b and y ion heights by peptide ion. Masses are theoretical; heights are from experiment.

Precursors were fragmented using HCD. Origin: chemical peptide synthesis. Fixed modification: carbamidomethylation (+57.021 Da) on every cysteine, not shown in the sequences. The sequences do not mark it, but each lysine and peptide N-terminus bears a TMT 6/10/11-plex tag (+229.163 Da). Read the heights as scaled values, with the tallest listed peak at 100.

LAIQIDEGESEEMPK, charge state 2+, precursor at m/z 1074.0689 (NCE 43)
343.254 74 b1
376.276 21 y1
414.291 100 b2
473.328 78 y2
527.375 38 b3
604.369 9 y3
655.434 31 b4
733.412 3 y4
768.518 5 b5
862.454 1 y5
883.545 12 b6
949.486 2 y6
1012.588 3 b7
1069.609 1 b8
1135.550 1 y8
1198.652 1 b9
1543.769 1 b12

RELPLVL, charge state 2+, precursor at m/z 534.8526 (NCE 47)
132.102 8 y1
231.170 6 y2
344.254 13 y3
363.229 100 b4²⁺
386.271 16 b1
419.771 24 b5²⁺
441.307 1 y4
469.305 2 b6²⁺
515.314 15 b2
628.398 13 b3
683.434 2 y6
725.451 10 b4
838.535 14 b5

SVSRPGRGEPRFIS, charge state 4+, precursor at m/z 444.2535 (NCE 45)
106.050 26 y1
219.134 4 y2
317.202 100 b1
323.865 14 b7³⁺
330.206 37 b4²⁺
342.872 8 b8³⁺
366.202 9 y3
385.886 46 b9³⁺
407.243 16 b6²⁺
416.271 74 b2
418.237 29 b10³⁺
503.303 35 b3
509.775 9 y9²⁺
519.293 8 b12³⁺
522.303 4 y4
558.301 49 y10²⁺
578.325 8 b9²⁺
619.356 71 y5
626.852 28 b10²⁺
679.868 4 y12²⁺
805.420 10 y7

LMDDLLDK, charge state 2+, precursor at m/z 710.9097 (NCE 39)
343.254 46 b1
376.276 100 y1
474.295 17 b2
491.303 26 y2
589.322 47 b3
604.387 16 y3
704.349 75 b4
717.471 36 y4
817.433 22 b5
832.498 24 y5
930.517 17 b6
947.525 14 y6
1045.544 36 b7
1078.565 21 y7

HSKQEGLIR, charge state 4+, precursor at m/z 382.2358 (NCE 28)
175.119 30 y1
184.118 26 b1²⁺
201.147 3 y3²⁺
227.634 19 b2²⁺
271.178 27 b3³⁺
288.203 27 y2
313.864 65 b4³⁺
356.878 39 b5³⁺
358.208 4 y6²⁺
367.229 37 b1
375.885 18 b6³⁺
401.287 20 y3
406.263 100 b3²⁺
451.275 4 b8³⁺
454.261 4 b2
458.309 69 y4
470.292 29 b4²⁺
534.814 6 b5²⁺
536.837 9 y7²⁺
563.324 13 b6²⁺
580.353 9 y8²⁺
587.351 39 y5
715.410 12 y6

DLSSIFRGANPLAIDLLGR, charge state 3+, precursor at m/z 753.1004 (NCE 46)
175.119 53 y1
232.140 17 y2
345.197 48 b1
458.309 100 y4
524.803 6 b7²⁺
545.313 29 b3
553.314 3 b8²⁺
573.336 13 y5
588.832 7 b9²⁺
605.351 2 y12²⁺
632.345 61 b4
645.854 73 b10²⁺
686.420 9 y6
694.380 18 b11²⁺
745.429 29 b5
750.922 17 b12²⁺
757.457 18 y7
786.441 19 b13²⁺
842.983 3 b14²⁺
870.541 9 y8
892.498 8 b6
900.496 15 b15²⁺
957.052 4 y18²⁺
967.594 19 y9
1081.636 3 y10
1209.695 7 y12
1290.700 2 b10

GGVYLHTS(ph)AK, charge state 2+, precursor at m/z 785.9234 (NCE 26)
287.192 7 b1
344.213 16 b2
376.276 61 y1
443.282 51 b3
447.313 58 y2
606.345 68 b4
719.429 100 b5
852.418 9 y5
856.488 51 b6
957.536 14 b7

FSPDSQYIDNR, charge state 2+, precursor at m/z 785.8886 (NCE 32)
175.119 12 y1
289.162 100 y2
377.239 24 b1
404.189 6 y3
464.271 24 b2
517.273 2 y4
676.350 33 b4
680.336 4 y5
763.382 8 b5
891.441 18 b6
895.427 35 y7
1010.454 2 y8
1054.504 14 b7
1107.506 18 y9
1167.588 6 b8
1194.539 18 y10
1282.615 37 b9
1396.658 6 b10

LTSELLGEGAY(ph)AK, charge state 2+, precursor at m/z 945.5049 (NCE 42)
343.254 57 b1
376.276 54 y1
444.302 31 b2
447.313 32 y2
531.334 25 b3
660.377 100 b4
690.343 11 y3
761.380 6 y4
773.461 58 b5
818.401 21 y5
886.545 27 b6
943.566 14 b7
947.444 2 y6
1004.465 19 y7
1072.609 12 b8
1117.549 6 y8
1129.630 7 b9
1200.667 6 b10
1230.633 3 y9

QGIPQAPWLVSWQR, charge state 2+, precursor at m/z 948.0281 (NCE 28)
175.119 6 y1
303.178 2 y2
358.229 16 b1
415.250 16 b2
489.257 2 y3
528.334 100 b3
576.289 6 y4
675.357 2 y5
684.365 3 y11²⁺
753.446 6 b5
788.441 2 y6
824.483 15 b6
1071.573 12 y8
1107.615 1 b8
1142.611 4 y9
1220.699 1 b9
1319.767 3 b10
1367.722 43 y11
1406.799 2 b11
1480.806 2 y12
1537.827 5 y13

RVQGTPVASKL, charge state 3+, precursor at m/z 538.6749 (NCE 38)
132.102 4 y1
193.639 7 b1²⁺
243.174 2 b2²⁺
307.203 7 b3²⁺
335.714 13 b4²⁺
386.237 45 b5²⁺
422.279 23 y6²⁺
434.764 25 b6²⁺
484.298 58 b7²⁺
489.360 24 y2
501.313 25 y8²⁺
519.817 30 b8²⁺
563.333 11 b9²⁺
576.392 60 y3
613.398 3 b3
647.429 100 y4
670.420 4 b4
746.497 20 y5
771.467 15 b5
843.550 26 y6
944.598 1 y7
967.589 4 b7
1001.619 1 y8
1038.626 4 b8
1125.658 2 b9

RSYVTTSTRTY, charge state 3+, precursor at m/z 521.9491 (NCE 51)
182.081 55 y1
193.639 100 b1²⁺
237.155 75 b2²⁺
283.129 31 y2
318.687 40 b3²⁺
368.221 24 b4²⁺
386.271 25 b1
418.745 29 b5²⁺
469.269 20 b6²⁺
473.303 20 b2
512.785 7 b7²⁺
540.278 29 y4
563.309 4 b8²⁺
627.310 49 y5
636.367 33 b3
728.357 29 y6
735.435 15 b4
829.405 24 y7
836.483 7 b5
928.473 7 y8

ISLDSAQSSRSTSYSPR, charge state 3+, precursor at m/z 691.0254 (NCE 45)
175.119 65 y1
272.172 33 y2
343.254 40 b1
359.204 16 y3
430.286 40 b2
477.244 2 y8²⁺
520.760 2 y9²⁺
522.267 11 y4
543.370 25 b3
564.276 2 y10²⁺
609.299 19 y5
637.849 4 b10²⁺
658.397 100 b4
663.823 3 y12²⁺
681.365 2 b11²⁺
707.339 30 y13²⁺
710.347 20 y6
731.889 2 b12²⁺
745.429 48 b5
764.853 2 y14²⁺
775.405 7 b13²⁺
797.379 34 y7
816.466 24 b6
821.395 2 y15²⁺
856.936 2 b14²⁺
864.911 5 y16²⁺
944.525 11 b7
948.979 3 b16²⁺
1031.557 3 b8
1118.589 4 b9

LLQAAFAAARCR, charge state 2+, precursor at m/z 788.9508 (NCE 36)
175.119 42 y1
335.150 14 y2
343.254 100 b1
456.338 45 b2
561.285 6 y10²⁺
584.397 44 b3
617.827 5 y11²⁺
621.880 24 b10²⁺
655.434 31 b4
701.895 8 b11²⁺
726.471 30 b5
851.430 11 y7
873.540 23 b6
922.468 19 y8
944.577 20 b7
993.505 9 y9
1015.614 13 b8
1086.651 9 b9
1121.563 18 y10
1234.647 26 y11
1242.752 9 b10
1402.783 31 b11